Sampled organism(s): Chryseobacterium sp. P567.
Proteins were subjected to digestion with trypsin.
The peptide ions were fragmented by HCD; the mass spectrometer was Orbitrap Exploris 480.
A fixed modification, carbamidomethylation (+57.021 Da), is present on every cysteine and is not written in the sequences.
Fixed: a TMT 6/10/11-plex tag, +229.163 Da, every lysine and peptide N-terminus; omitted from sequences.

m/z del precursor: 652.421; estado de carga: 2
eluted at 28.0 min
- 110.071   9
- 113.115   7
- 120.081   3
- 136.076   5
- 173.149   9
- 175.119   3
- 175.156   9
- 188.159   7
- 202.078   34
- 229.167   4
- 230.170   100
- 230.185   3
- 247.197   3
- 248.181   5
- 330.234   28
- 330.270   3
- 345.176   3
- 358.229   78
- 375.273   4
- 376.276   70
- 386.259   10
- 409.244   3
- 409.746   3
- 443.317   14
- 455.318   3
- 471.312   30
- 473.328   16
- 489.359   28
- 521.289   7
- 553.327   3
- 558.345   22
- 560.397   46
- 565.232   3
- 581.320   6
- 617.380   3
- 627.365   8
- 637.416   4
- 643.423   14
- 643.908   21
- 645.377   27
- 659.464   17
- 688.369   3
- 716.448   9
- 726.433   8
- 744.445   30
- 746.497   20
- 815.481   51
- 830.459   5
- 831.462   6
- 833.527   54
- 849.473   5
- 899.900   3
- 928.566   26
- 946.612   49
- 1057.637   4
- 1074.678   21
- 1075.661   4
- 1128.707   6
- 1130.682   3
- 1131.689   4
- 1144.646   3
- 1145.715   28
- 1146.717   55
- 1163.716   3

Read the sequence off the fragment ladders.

With a charge of 2+, the precursor at m/z 652.421 amounts to 1302.827 Da as a neutral molecule.

Reading from the C-terminal end, the y series starts at water plus a proton (19.018):
y1 376.276: +357.258 = K(+229.16)
y2 489.359: +113.083 = L/I
y3 560.397: +71.038 = A
y4 659.464: +99.067 = V
y5 746.497: +87.033 = S
y6 833.527: +87.030 = S
y7 946.612: +113.085 = L/I
MH+ - last y ion: 357.22 = Q with the terminal +229.16

b series, read from the N-terminus, beginning at a proton (1.007):
b1 358.229: +357.222 = Q with the terminal +229.16
b2 471.312: +113.083 = L/I
b3 558.345: +87.033 = S
b4 645.377: +87.032 = S
b5 744.445: +99.068 = V
b6 815.481: +71.036 = A
b7 928.566: +113.085 = L/I
Last b ion to whole peptide (MH+, less water): 357.26 = K(+229.16)

The peptide QISSVAIK is the match, with a theoretical mass of 1302.828 Da. These steps cannot tell L from I.

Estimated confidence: 99%
Matched peaks:
- intact tag, 230.170
- b1, 358.229
- y1, 376.276
- y6, 833.527
- b6, 815.481
- y7, 946.612
- y3, 560.397
- b5, 744.445
- b2, 471.312
- y2, 489.359
- y4++, 330.234
- b4, 645.377
- b7, 928.566
- b3, 558.345
- prec-NH3++, 643.908
- y5, 746.497
- y4, 659.464
- a2, 443.317
- a5, 716.448
- b5-H2O, 726.433
- b4-H2O, 627.365
- SSVA internal, 345.176
- a4, 617.380